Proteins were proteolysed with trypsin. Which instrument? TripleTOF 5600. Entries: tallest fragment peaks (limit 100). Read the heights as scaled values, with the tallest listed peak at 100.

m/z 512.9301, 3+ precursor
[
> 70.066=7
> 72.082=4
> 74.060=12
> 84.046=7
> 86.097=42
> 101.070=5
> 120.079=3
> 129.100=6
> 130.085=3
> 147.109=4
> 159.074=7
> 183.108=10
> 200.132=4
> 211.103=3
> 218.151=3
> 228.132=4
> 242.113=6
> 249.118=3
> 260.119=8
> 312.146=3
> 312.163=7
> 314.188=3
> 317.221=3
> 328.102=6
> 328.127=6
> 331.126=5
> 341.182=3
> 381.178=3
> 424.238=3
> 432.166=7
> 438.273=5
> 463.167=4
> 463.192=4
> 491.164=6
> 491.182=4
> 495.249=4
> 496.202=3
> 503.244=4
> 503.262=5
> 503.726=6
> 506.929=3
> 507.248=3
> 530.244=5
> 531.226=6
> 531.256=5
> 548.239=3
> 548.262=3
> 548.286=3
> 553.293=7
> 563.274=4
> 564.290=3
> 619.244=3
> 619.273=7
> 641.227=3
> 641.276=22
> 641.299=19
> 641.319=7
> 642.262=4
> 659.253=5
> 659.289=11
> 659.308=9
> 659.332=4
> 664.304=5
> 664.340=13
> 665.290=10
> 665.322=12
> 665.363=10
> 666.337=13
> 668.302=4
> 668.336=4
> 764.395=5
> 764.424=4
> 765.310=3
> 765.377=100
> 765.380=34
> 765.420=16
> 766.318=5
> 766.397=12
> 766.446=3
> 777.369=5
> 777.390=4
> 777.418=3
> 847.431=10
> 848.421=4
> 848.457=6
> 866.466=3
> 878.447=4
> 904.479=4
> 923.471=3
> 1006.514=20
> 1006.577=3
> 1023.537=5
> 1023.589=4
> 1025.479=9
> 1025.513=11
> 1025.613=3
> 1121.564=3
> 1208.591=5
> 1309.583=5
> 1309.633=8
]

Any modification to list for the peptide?
No modifications to list.

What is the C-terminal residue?
Lysine [K].

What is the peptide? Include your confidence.
* QVTSDQIPDDYKK (99%)

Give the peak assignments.
147.109,y1
74.060,y1++
438.273,y3
553.293,y4
668.336,y5
765.377,y6
878.447,y7
1006.514,y8
1121.564,y9
1208.591,y10
1309.633,y11
228.132,b2
531.226,b5
659.308,b6
129.100,y1-H2O
130.085,y1-NH3
495.249,y8-NH3++
211.103,b2-NH3
312.163,b3-NH3
641.299,b6-H2O
642.262,b6-NH3
101.070,a1
200.132,a2
503.244,a5
506.929,precursor-H2O+++
507.248,precursor-NH3+++
331.126,int. SDQ
491.182,int. PDDY
619.273,int. PDDYK
70.066,P immonium
72.082,V immonium
84.046,Q-NH3 immonium
86.097,L/I immonium

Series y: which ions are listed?
y1, y3, y4, y5, y6, y7, y8, y9, y10 and y11.